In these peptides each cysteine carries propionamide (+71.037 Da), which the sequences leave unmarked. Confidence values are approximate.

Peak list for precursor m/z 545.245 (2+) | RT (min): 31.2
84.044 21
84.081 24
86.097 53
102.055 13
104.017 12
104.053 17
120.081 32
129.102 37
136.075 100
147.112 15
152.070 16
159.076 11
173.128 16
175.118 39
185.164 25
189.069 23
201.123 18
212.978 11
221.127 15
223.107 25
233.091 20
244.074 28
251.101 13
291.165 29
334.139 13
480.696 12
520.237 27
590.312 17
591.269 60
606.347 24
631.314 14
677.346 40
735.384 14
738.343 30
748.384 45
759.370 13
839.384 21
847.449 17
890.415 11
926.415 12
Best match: YSTFATEDR
Confidence: high, 99%
Theoretical neutral mass: 1088.4775 Da
Matched intensity: 43%
Backbone bonds with an ion: 6 of 8
From protein: Enoyl-CoA hydratase, mitochondrial (ECHS1, Q58DM8)
Position in protein: 264-272
Organism: Bos taurus
Precursor neutral mass: 1088.475 Da
Residues whose order the peaks leave open: T6-D8
Annotation: immonium Y = 136.08 | y5 = 591.27 | y1 = 175.12 | immonium F = 120.08 | y6 = 738.34 | y4 = 520.24 | a2 = 223.11 | immonium E-H2O = 84.04 | y7 = 839.38 | b2-H2O = 233.09 | b2 = 251.10 | immonium E = 102.06 | b3-H2O = 334.14 | y8 = 926.42

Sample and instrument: Source organism: Bos taurus. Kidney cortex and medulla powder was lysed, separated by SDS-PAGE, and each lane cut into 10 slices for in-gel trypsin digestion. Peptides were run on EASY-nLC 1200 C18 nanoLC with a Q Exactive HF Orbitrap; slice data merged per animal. The sample: strain: German Holstein; material: kidney cortex and medulla; medium: total mixed ration, 15% crude protein. Protease: trypsin. Spectrometer: Q Exactive HF.